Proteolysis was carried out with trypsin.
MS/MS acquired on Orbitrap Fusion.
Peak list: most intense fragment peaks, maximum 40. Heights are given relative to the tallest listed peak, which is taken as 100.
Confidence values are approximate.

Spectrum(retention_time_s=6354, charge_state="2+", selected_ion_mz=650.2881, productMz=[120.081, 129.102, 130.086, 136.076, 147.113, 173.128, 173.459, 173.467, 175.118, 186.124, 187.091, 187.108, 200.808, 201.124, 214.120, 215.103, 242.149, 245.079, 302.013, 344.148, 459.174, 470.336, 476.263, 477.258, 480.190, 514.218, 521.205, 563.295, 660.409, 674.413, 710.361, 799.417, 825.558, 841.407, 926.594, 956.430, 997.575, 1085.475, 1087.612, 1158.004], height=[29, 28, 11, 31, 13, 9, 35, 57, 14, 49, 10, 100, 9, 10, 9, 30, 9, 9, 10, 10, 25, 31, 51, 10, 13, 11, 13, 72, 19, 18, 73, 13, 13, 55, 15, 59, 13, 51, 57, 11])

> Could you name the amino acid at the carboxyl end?
Residue: arginine (R).

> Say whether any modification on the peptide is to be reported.
Negative.

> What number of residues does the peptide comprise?
It has 11 residues.

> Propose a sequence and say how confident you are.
{"DVEDMFSPFGR": "99%"}

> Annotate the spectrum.
175.118: y1 | 476.263: y4 | 563.295: y5 | 710.361: y6 | 841.407: y7 | 956.430: y8 | 1085.475: y9 | 215.103: b2 | 344.148: b3 | 459.174: b4 | 187.108: a2 | 245.079: internal-ED | 120.081: F immonium

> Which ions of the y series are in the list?
y1, y4, y5, y6, y7, y8 and y9.

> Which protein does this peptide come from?
ELAV-like protein (ELAVL1, A0A8D1MVT4), residues 121 to 131.